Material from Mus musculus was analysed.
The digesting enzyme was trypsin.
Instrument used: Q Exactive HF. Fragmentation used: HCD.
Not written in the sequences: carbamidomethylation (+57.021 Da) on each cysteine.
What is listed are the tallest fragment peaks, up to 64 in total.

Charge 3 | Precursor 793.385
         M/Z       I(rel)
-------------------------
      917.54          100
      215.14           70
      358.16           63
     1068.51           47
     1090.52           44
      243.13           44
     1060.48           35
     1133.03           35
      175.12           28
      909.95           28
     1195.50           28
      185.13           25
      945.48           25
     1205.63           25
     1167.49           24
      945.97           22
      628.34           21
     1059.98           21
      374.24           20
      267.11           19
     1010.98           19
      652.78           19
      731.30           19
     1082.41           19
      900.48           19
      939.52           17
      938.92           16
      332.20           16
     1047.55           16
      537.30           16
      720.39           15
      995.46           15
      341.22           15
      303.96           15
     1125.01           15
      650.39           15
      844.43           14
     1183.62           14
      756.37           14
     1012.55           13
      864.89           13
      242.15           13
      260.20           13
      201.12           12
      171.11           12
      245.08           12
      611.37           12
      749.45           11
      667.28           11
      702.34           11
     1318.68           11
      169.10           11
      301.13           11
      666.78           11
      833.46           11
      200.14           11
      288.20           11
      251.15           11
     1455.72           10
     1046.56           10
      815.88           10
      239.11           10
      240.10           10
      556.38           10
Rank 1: no confident match
Neutral mass: 2377.133 Da